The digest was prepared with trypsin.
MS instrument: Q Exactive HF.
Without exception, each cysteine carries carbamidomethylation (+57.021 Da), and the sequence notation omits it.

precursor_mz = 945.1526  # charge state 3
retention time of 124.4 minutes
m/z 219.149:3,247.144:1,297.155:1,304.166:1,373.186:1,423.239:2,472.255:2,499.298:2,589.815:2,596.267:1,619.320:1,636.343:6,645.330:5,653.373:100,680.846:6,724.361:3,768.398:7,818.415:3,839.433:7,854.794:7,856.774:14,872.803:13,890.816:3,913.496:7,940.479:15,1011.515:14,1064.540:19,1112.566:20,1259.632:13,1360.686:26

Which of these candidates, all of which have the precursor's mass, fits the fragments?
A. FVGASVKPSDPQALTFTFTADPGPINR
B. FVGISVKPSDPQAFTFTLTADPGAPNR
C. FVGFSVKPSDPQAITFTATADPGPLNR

Final answer: C, FVGFSVKPSDPQAITFTATADPGPLNR. Matched b and y ions per candidate: 7 for A, 7 for B and 14 for C.

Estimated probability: 99%
Assignments:
mz,ion
219.149,a2
247.144,b2
297.155,int. PQA
304.166,b3
499.298,y4
596.267,int. PSDPQA
619.320,b6-H2O
636.343,y6-NH3
645.330,b12^2
653.373,y6
680.846,b13^2
768.398,y7
839.433,y8
940.479,y9
1011.515,y10
1064.540,b10
1112.566,y11
1259.632,y12
1360.686,b13